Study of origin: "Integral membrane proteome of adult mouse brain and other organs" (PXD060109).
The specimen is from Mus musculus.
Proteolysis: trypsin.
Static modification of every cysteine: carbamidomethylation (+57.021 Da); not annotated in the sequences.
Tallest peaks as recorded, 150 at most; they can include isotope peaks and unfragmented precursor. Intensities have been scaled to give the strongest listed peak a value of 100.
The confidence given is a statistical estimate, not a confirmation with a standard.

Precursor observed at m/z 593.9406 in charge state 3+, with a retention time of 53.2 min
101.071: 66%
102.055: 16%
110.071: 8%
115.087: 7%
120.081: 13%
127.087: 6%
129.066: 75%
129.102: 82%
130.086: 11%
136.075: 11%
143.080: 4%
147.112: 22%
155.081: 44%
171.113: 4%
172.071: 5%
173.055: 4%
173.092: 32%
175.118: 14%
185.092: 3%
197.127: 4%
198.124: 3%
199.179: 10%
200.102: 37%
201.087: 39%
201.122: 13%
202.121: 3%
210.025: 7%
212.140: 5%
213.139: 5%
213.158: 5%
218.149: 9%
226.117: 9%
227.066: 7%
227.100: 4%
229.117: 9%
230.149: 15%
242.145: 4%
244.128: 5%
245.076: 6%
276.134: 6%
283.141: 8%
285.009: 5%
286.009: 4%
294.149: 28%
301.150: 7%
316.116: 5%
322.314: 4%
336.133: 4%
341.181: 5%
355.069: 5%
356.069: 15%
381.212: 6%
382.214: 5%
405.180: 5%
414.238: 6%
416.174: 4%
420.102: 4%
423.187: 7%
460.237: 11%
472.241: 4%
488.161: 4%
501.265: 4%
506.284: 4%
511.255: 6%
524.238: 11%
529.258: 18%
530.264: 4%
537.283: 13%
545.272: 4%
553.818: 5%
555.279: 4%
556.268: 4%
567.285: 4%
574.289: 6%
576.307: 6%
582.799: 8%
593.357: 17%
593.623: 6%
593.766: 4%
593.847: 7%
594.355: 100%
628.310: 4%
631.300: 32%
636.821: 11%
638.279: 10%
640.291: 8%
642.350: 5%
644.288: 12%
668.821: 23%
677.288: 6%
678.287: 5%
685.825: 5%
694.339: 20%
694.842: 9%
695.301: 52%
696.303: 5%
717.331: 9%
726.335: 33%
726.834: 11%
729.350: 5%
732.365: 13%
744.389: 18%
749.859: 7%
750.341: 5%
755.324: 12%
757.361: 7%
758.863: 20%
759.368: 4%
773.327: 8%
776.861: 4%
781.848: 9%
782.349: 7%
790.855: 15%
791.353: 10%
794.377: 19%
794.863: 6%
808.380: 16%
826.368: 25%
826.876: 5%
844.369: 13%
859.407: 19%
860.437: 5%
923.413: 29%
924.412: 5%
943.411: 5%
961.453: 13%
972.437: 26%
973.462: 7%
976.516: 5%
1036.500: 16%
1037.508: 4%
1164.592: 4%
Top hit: GAAEDGDKLDIGNTEM(+15.99)K
Est. probability: 0.99
Modifications: oxidation on M16 | Theoretical neutral mass: 1778.7993 Da | Precursor mass error: +0.4 ppm | Share of listed intensity explained: 60% | Backbone bonds with an ion: 14 of 16 | Source protein: B-cell receptor-associated protein 31 (Bcap31, Q61335) | Residues: 160-176 | Protein's organism: Mus musculus | Neutral mass: 1778.800 Da
Peaks accounted for: 129.102 [y1-H2O], 129.066 [b2], 101.071 [a2], 695.301 [y6], 201.087 [internal-AE], 200.102 [b3], 726.335 [y13²⁺], 173.092 [internal-AE-CO], 631.300 [y11-H2O²⁺], 923.413 [y8], 294.149 [y2], 972.437 [b10], 826.368 [y15²⁺], 668.821 [y12²⁺], 147.112 [y1], 694.339 [y13-CH4SO²⁺], 794.377 [y15-CH4SO²⁺], 744.389 [y7-CH4SO], 808.380 [y7], 1036.500 [y9], 102.055 [imm. E], 230.149 [y2-CH4SO], 790.855 [y14²⁺], 201.122 [internal-LD-CO], 524.238 [y4], 726.834 [y13²⁺ 13C], 130.086 [y1-NH3], 460.237 [y4-CH4SO], 636.821 [y12-CH4SO²⁺], 638.279 [y5], 791.353 [y14²⁺ 13C], 717.331 [y13-H2O²⁺], 781.848 [y14-H2O²⁺], 694.842 [y13-CH4SO²⁺ 13C], 229.117 [internal-LD], 582.799 [y10²⁺], 115.087 [internal-AA-CO], 423.187 [y3], 782.349 [y14-H2O²⁺ 13C], 301.150 [internal-GDK], 227.066 [internal-ED-H2O], 677.288 [y6-H2O], 276.134 [y2-H2O], 574.289 [y10-NH3²⁺], 245.076 [internal-ED], 244.128 [internal-DK], 172.071 [internal-GN], 405.180 [y3-H2O], 696.303 [y6 13C], 826.876 [y15²⁺ 13C], 678.287 [y6-H2O 13C], 924.412 [y8 13C], 1037.508 [y9 13C], 143.080 [internal-AA], 171.113 [internal-IG], 416.174 [internal-DGDK], 472.241 [internal-DKLD], 1164.592 [y10], 173.055 [internal-DG]